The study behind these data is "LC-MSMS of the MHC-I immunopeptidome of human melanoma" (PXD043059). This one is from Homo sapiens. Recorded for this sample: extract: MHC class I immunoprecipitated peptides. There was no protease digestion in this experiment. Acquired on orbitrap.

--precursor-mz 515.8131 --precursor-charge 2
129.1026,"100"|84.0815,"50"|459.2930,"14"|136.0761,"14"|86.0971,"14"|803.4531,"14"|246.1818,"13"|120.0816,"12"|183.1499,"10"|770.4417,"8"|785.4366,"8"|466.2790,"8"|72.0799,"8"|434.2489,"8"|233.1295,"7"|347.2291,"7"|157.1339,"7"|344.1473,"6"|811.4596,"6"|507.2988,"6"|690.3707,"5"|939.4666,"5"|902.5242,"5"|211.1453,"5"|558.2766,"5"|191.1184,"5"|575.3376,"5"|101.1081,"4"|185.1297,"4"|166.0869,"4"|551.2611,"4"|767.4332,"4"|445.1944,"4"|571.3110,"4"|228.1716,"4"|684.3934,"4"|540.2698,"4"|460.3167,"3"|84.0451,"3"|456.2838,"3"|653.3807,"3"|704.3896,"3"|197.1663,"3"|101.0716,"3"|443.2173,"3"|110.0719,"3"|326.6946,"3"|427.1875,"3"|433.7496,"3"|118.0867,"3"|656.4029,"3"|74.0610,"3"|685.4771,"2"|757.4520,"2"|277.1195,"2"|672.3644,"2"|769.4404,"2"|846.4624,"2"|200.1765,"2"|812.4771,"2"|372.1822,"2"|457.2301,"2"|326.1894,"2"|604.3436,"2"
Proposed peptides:
1. KVLDDLTKV (confidence 99%)
Modifications: none
Calculated mass: 1029.6070 Da
Precursor error: +4.5 ppm
Matched intensity: 42%
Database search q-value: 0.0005
Source protein: E3 ubiquitin-protein ligase listerin (LTN1, O94822)
Measured neutral mass: 1029.612 Da
Fragment assignments:
72.0799,V immonium
74.0610,T immonium
84.0815,K-NH3 immonium
86.0971,L/I immonium
101.1081,a1
118.0867,y1
200.1765,a2
211.1453,b2-NH3
228.1716,b2
246.1818,y2
344.1473,int LDD
347.2291,y3
443.2173,int VLDD
445.1944,int DDLT
456.2838,b4
457.2301,int LDDL
460.3167,y4
507.2988,parent-NH3(2+)
571.3110,b5
575.3376,y5
656.4029,a6
672.3644,y6-H2O
684.3934,b6
690.3707,y6
757.4520,a7
767.4332,b7-H2O
785.4366,b7
803.4531,y7
902.5242,y8